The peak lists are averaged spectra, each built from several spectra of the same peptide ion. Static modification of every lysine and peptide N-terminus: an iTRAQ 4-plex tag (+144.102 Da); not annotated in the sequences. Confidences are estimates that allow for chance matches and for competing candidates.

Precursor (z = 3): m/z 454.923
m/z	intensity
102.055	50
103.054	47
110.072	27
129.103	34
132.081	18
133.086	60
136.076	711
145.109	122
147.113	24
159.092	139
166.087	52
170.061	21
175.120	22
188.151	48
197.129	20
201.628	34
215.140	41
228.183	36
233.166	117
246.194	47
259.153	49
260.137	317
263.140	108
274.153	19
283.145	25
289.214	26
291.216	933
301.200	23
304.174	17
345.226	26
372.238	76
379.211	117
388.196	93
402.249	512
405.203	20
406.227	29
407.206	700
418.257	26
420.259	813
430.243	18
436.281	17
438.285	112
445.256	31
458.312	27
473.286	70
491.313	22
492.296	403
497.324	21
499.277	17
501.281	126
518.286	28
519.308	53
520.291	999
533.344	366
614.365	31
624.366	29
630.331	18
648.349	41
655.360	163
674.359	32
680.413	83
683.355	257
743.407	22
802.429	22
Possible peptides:
1. DFLYFIEK, probability 99%
PTMs: only the fixed ones
Chemical formula: C62[13C]6H99N11[15N]2O16
Intensity explained: 76%
Bonds covered: 7 of 7
Fragment annotation: 102.06 is immonium E | 136.08 is immonium Y | 145.11 is tag ion | 201.63 is y_2-H2O++ | 260.14 is b_1 | 291.22 is y_1 | 379.21 is a_2 | 402.25 is y_2-H2O | 407.21 is b_2 | 420.26 is y_2 | 492.30 is a_3 | 520.29 is b_3 | 533.34 is y_3 | 655.36 is a_4 | 680.41 is y_4 | 683.36 is b_4

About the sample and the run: The sample under study is from Plasmodium falciparum. Method used for fragmentation: HCD.